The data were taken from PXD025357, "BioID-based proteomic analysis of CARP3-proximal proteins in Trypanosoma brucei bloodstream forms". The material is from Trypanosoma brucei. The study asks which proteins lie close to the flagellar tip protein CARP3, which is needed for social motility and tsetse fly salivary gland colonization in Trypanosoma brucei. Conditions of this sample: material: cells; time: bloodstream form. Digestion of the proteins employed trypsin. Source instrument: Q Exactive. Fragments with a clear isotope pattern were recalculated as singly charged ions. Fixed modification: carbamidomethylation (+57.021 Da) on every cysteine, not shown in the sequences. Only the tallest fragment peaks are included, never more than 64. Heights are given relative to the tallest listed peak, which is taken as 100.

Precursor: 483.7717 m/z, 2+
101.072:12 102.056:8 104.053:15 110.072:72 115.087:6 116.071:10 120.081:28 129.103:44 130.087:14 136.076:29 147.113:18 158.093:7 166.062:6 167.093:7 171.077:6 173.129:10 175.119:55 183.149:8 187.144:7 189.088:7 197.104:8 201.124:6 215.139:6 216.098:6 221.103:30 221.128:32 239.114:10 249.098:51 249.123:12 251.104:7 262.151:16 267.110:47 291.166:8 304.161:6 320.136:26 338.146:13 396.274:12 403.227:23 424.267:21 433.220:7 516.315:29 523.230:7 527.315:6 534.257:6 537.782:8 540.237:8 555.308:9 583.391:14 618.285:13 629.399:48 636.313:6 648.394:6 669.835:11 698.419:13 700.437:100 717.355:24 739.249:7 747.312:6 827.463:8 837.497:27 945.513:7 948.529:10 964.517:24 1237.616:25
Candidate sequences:
* EHALLVER (0.99)
Elemental formula: C42H71N13O13; Mass error: -0.6 ppm; Matched intensity: 47%; Bond coverage: 7 of 7; Neutral mass: 965.529 Da
Peak annotations:
m/z 175.119: y1
m/z 304.161: y2
m/z 403.227: y3
m/z 516.315: y4
m/z 629.399: y5
m/z 700.437: y6
m/z 837.497: y7
m/z 267.110: b2
m/z 338.146: b3
m/z 158.093: y1-NH3
m/z 249.098: b2-H2O
m/z 320.136: b3-H2O
m/z 433.220: b4-H2O
m/z 102.056: a1
m/z 239.114: a2
m/z 110.072: imm H